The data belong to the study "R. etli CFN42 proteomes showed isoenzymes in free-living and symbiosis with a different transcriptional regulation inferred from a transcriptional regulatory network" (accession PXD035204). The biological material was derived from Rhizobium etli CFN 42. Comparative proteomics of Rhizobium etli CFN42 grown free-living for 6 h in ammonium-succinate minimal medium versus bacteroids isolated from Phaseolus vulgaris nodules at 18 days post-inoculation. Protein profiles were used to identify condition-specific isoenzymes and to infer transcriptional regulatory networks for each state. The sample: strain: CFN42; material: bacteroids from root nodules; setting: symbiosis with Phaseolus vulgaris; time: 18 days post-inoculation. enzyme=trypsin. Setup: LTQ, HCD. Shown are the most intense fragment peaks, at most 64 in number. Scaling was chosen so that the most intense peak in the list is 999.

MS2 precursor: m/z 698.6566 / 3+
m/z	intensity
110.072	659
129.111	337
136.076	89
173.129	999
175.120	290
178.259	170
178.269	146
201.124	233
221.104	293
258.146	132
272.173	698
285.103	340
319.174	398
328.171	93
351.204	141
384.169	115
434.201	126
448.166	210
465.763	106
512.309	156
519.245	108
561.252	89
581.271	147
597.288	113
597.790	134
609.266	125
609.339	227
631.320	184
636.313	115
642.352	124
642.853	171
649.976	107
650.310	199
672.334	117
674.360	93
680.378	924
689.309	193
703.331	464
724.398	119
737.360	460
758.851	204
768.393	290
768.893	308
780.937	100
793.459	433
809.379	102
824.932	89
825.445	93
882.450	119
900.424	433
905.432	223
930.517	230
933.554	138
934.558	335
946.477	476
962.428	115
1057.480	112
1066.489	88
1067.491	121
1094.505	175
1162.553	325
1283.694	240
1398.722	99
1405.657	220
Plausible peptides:
1. M(ox)HYLQPDVGHYGVFN(deam)GSR 99%
Modifications: oxidation on M1 and deamidation on N15 | Calculated mass: 2092.9425 Da | Precursor error: +2.6 ppm | Explained intensity: 37% | Backbone bonds with an ion: 13 of 17 | Protein's organism: Rhizobium etli | Measured neutral mass: 2092.948 Da | Residues whose order the peaks leave open: M1-H2, P6-D7, G12-V13, G16-S17
Fragment matches: 110.072 H immonium, 703.331 y13^2+, 737.360 y7, 900.424 y8, 319.174 y3, 285.103 b2, 221.104 b2-CH4SO, 175.120 y1, 905.432 y16^2+, 1405.657 y13, 448.166 b3, 758.851 y14-NH3^2+, 689.309 b5, 1094.505 y10, 581.271 y5, 597.790 y11^2+ 13C, 434.201 y4, 384.169 b3-CH4SO, 597.288 y11^2+, 1057.480 b9, 519.245 y9^2+, 561.252 b4, 136.076 Y immonium